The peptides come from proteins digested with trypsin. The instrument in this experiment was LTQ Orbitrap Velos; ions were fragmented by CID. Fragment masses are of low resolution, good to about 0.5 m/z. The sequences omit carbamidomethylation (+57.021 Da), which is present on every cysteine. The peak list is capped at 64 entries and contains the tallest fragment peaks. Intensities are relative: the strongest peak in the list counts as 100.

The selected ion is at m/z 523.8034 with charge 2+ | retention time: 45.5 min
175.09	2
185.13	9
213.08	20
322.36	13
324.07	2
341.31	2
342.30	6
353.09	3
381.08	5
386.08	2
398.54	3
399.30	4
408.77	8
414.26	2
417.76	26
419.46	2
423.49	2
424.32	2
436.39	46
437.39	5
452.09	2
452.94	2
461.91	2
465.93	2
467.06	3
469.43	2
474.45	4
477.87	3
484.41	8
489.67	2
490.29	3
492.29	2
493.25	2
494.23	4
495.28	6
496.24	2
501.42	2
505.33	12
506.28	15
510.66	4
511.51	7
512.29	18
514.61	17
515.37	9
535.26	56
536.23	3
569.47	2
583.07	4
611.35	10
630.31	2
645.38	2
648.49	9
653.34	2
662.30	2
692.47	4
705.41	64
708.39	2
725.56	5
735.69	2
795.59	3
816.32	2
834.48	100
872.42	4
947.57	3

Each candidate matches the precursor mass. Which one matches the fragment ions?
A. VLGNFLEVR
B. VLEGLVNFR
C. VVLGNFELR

The answer is VLEGLVNFR, option B.

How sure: very high
Fragment ions:
834.48,y7
705.41,y6
535.26,y4
436.39,y3
417.76,y7²⁺
213.08,b2
512.29,b5
514.61,precursor-H2O²⁺
322.36,y2
611.35,b6
648.49,y5
185.13,a2
484.41,a5
342.30,b3
437.39,y3 isotope
725.56,b7
399.30,b4
474.45,y8²⁺
494.23,b5-H2O
872.42,b8
536.23,y4 isotope
947.57,y8
175.09,y1
708.39,b7-NH3